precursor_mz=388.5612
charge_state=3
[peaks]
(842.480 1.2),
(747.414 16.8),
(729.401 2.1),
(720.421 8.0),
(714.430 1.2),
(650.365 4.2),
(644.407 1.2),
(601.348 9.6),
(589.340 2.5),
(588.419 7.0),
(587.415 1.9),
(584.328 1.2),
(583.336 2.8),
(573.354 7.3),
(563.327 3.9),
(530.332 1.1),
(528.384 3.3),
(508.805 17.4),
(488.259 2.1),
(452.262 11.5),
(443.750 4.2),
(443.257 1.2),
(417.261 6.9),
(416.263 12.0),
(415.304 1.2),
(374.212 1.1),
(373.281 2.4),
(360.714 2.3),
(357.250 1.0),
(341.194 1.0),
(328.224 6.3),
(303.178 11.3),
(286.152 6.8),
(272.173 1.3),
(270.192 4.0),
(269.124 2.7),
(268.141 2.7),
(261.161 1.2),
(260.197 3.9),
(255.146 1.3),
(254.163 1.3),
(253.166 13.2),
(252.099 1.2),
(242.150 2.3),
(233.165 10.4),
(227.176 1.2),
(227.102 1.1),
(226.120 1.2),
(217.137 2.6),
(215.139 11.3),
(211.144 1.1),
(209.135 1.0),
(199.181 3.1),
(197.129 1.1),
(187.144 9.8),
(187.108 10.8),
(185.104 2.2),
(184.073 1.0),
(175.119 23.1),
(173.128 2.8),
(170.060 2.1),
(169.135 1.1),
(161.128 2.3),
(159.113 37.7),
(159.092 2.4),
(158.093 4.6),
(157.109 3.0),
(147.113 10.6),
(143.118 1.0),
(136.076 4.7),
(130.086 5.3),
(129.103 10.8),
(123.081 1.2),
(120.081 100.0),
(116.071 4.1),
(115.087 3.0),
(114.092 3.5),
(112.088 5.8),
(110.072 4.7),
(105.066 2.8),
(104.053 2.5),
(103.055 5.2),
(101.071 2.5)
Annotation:
120.081  Imm-F
175.119  y1
508.805  y8 2+
747.414  y6
416.263  y3
452.262  y7 2+
303.178  y2
233.165  a2
601.348  b5
573.354  a5
417.261  b3
286.152  y2-NH3
112.088  Imm-R-NH3
158.093  y1-NH3
443.750  y7-NH3 2+
650.365  y5
270.192  int(IR)
563.327  y4
157.109  y1-H2O
583.336  b5-H2O
101.071  Imm-Q
242.150  int(LQ)
488.259  int(RPSF)
729.401  y6-H2O
254.163  int(RP)
261.161  b2
443.257  y7-H2O 2+
584.328  b5-NH3
374.212  y6 2+
341.194  int(RPS)
209.135  b3 2+
Sequences that fit: {"FIRPSFLQR": "firm"}
Mods: none
Theoretical neutral mass: 1162.6611 Da
Precursor mass error: +0.6 ppm
Share of listed intensity explained: 56%
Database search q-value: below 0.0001
Taxon: Neurospora crassa

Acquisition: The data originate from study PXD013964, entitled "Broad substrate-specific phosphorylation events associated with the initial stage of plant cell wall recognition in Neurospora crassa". In terms of species, the sample is from Neurospora crassa. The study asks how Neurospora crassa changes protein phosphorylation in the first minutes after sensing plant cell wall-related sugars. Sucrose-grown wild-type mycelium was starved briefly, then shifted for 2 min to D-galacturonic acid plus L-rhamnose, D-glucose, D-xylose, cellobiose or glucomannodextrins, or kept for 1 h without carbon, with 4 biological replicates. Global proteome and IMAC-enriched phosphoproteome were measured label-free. Sample details: strain: FGSC 2489; genotype: wild type; medium: Vogel's salts, pre-grown on 2% sucrose; treatment: cellobiose; dose: 0.5%; time: 2 minute. Digestion was done with trypsin. For these measurements the instrument was Q Exactive.